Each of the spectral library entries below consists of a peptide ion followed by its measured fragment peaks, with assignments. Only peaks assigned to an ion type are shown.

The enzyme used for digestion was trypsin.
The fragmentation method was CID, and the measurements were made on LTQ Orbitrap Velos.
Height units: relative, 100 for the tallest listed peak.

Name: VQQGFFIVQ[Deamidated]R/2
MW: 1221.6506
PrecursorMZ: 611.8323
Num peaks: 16
211.1074 8 b2-NH3
228.1341 23 b2
304.1613 13 y2
356.1914 15 b3
403.2289 17 y3
498.2700 21 y8^2+
553.7861 7 y9-NH3^2+
560.2811 12 b5
562.2959 12 y9^2+
663.3826 25 y5
707.3560 8 b6
810.4509 6 y6
820.4378 9 b7
867.4709 44 y7
919.5041 6 b8
995.5304 100 y8
Match confidence: firm, 99%

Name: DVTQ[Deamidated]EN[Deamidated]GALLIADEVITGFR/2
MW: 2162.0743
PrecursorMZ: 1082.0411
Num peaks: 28
379.2076 11 y3
480.2553 38 y4
593.3380 33 y5
692.4039 17 y6
817.3245 13 b8
821.4431 11 y7
859.9656 9 y16^2+
924.4676 9 y17^2+
924.9713 13 y17^2+ M+1
930.3992 23 b9
936.4739 34 y8
974.9985 19 y18^2+
989.4971 9 y9-H2O
1007.5146 100 y9
1024.5228 15 y19^2+
1025.4728 12 b10-H2O
1043.4843 31 b10
1120.5999 84 y10
1138.5583 15 b11-H2O
1156.5725 35 b11
1227.6100 14 b12
1233.6749 54 y11
1346.7733 33 y12
1570.7507 17 b15
1589.8551 25 y15
1683.8317 23 b16
1784.9001 9 b17
1988.9734 9 b19
Match confidence: good, 95%

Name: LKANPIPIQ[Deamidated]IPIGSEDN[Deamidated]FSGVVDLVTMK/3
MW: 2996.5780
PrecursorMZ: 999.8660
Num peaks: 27
379.2008 18 y3
453.2690 9 int. IPIQ[Deamidated]
478.2692 9 y4
524.3189 10 b5
591.3499 10 y5
637.4012 62 b6
706.3787 27 y6
805.4493 43 y7
901.9753 15 b17^2+
904.5194 13 y8
946.4626 10 y18-NH3^2+
954.9655 100 y18^2+
961.5369 53 y9
975.5139 29 b18^2+
1048.5706 63 y10
1089.6694 82 b10
1097.0742 22 b21^2+
1146.6086 13 b22^2+
1181.1005 100 y22^2+
1195.6449 26 y11
1260.6680 9 b24^2+
1299.8048 12 b12
1300.8014 14 b12 M+1
1310.1960 20 b25^2+
1310.6884 39 b25^2+ M+1
1425.6945 16 y13
1426.6992 17 y13 M+1
Match confidence: good, 95%